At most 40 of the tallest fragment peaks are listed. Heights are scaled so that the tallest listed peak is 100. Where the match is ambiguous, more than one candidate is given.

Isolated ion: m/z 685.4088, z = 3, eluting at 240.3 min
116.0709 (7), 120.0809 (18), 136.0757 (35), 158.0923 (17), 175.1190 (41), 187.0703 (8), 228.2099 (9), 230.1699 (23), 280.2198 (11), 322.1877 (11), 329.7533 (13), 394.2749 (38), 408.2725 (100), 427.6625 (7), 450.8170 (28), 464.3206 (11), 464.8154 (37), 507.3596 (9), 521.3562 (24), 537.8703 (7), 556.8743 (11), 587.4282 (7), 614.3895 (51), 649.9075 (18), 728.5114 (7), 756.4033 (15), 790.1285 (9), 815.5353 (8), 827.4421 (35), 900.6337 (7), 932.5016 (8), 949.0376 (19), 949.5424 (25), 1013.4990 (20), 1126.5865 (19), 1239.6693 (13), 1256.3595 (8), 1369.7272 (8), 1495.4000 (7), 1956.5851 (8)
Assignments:
mz,ion
120.0809,immonium F
136.0757,immonium Y
158.0923,y1-NH3
175.1190,y1
187.0703,internal AD
230.1699,tag ion
322.1877,y2
408.2725,b3^2
464.8154,b4^2
521.3562,b5^2
556.8743,b6^2
587.4282,b1
614.3895,b7^2
649.9075,b8^2
756.4033,y6
815.5353,b3
827.4421,y7
1013.4990,y9
1126.5865,y10
1239.6693,y11
ID: [TMT6plex]-K[TMT6plex]VEIIADAAYSIFR, 0.99
Modified residues: a TMT 6/10/11-plex tag on the N-terminus and a TMT 6/10/11-plex tag on K1; Elemental formula: C90[13C]8H158N20[15N]2O25; Calculated monoisotopic mass: 2053.1978 Da; Precursor error: +3.3 ppm; Share of listed intensity explained: 68%; Backbone bonds with an ion: 9 of 13; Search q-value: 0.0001; Protein match: Hydroxysteroid dehydrogenase-like protein 2 (HSDL2, G1TCE9); Taxon: Oryctolagus cuniculus; Observed mass: 2053.205 Da

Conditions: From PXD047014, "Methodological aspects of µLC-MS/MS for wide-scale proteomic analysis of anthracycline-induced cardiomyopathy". Sample species: Oryctolagus cuniculus. The peptides come from proteins digested with trypsin. Note that the data were acquired on Q Exactive with HCD fragmentation.